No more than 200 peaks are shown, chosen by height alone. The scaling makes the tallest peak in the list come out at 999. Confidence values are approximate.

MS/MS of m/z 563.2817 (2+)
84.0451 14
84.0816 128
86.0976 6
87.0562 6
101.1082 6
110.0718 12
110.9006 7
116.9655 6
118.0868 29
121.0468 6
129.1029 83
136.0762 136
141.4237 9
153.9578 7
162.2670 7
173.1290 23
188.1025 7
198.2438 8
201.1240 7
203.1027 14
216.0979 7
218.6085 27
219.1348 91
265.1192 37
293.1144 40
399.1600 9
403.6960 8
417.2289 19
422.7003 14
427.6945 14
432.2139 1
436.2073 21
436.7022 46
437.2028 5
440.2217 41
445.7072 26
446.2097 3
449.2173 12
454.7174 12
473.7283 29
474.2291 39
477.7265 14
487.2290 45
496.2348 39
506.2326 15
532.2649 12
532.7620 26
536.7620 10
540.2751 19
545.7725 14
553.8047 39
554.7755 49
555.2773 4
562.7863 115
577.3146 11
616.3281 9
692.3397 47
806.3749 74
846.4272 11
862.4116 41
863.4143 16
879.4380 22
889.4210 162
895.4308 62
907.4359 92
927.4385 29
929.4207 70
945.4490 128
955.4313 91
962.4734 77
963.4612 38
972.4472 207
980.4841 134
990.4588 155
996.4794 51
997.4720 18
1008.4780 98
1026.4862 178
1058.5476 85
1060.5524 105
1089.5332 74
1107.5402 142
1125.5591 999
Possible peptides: {"YERKDNTTV": "confident"}
Error: +2.3 ppm; Taxon: Homo sapiens; Order not fixed by the main ion series: Y1-E2
Peaks accounted for: 118.09 y1, 219.13 y2, 417.23 y7^2, 293.11 b2, 449.22 b3, 577.31 b4, 692.34 b5, 806.37 b6, 403.70 b6^2, 907.44 b7, 1008.48 b8, 201.12 y2-H2O, 889.42 b7-H2O, 445.71 b7-NH3^2, 990.46 b8-H2O, 496.23 b8-NH3^2, 265.12 a2, 879.44 a7, 980.48 a8, 1125.56 precursor, 84.05 imm E-H2O, 84.08 imm K-NH3, 87.06 imm N, 101.11 imm K, 136.08 imm Y, 446.21 b7-NH3^2 iso1

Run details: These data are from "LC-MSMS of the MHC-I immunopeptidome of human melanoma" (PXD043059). Organism of origin: Homo sapiens. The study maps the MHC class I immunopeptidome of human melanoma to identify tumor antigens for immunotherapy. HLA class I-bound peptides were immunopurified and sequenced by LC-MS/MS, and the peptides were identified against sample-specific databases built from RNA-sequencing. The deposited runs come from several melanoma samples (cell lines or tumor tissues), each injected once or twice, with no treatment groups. Experimental condition: extract: MHC class I immunoprecipitated peptides. No protease step here; the peptides were measured undigested. Acquisition instrument: orbitrap.